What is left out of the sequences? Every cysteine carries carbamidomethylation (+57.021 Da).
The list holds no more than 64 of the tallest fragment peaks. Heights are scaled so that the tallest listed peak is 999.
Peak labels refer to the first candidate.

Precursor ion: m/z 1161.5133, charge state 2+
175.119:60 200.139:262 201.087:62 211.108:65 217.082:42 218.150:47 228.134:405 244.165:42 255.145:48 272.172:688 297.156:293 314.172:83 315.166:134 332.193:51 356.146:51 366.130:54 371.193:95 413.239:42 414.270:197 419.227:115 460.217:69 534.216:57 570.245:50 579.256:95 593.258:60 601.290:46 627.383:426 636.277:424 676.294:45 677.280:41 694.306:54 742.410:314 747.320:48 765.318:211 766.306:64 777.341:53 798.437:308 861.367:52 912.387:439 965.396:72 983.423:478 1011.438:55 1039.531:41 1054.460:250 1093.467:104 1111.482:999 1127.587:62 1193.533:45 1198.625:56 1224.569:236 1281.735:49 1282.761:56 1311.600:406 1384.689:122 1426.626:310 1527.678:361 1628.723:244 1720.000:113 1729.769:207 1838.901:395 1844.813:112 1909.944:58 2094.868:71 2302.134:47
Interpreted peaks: 218.150 y2 +AK, 332.193 y3 +N, 419.227 y4 +S, 579.256 y5 +C, 636.277 y6 +G, 765.318 y7 +E, 912.387 y8 +F, 983.423 y9 +A, 1054.460 y10 +A, 1111.482 y11 +G, 1224.569 y12 +L, 1311.600 y13 +S, 1426.626 y14 +D, 1527.678 y15 +T, 1628.723 y16 +T, 1729.769 y17 +T, 1844.813 y18 +D, 228.134 b2 +NL, 315.166 b3 +S, 593.258 b5 +YD, 694.306 b6 +T, 1093.467 y11-18, 211.108 b2-17, 297.156 b3-18, 460.217 b4-18, 676.294 b6-18, 677.280 b6-17, 777.341 b7-18, 1193.533 b11-18, 200.139 a2, 217.082 int. DT, 366.130 int. SYD
What it could be:
1) NLSYDTTTDSLGAAFEGCSNAK: 0.99
Mods: only the fixed ones; Elemental formula: C96H148N26O39S; Calculated mass: 2321.0118 Da; Error: +0.1 ppm; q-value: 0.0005; Source protein: Serine/arginine-rich splicing factor 2 (NEMVEDRAFT_v1g244349, A7SCR4)

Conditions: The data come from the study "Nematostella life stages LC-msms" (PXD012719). The sample comes from Nematostella vectensis. Digestion protease: trypsin. The mass spectrometer used for acquisition was Q Exactive. Fragment peaks have been charge-reduced to 1+ wherever their charge could be determined.